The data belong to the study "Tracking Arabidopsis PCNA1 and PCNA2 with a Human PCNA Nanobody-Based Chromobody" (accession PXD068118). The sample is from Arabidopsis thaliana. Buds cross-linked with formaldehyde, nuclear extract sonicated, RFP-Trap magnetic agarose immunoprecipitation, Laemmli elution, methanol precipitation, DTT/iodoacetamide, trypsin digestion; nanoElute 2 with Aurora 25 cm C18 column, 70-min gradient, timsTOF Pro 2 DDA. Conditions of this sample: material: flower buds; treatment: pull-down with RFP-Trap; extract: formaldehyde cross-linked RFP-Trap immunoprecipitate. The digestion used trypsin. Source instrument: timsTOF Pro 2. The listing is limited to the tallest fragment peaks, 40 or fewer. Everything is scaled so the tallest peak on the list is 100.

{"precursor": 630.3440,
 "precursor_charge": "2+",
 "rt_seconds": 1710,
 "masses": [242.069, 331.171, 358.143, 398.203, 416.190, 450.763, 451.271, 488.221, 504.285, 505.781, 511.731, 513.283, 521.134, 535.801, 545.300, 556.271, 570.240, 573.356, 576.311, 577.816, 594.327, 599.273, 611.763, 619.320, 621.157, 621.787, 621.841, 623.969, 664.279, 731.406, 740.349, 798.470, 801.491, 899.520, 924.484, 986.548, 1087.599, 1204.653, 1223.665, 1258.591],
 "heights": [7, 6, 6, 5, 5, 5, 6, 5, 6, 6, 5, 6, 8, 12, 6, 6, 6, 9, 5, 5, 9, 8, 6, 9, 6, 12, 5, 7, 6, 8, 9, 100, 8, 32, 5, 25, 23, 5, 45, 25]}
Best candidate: ATTSTPQALELK
Reliability: highly likely
Molecular formula: C54H94N14O20; Theoretical neutral mass: 1258.6769 Da; Cleavages seen: 5 of 11; Neutral mass: 1258.673 Da; Order not fixed by the main ion series: A1-T2, P6-Q7, A8-K12
Peak annotations:
| m/z | ion |
|---|---|
| 573.356 | y5 |
| 798.470 | y7 |
| 899.520 | y8 |
| 986.548 | y9 |
| 1087.599 | y10 |
| 740.349 | b8-H2O |
| 398.203 | internal-TPQA |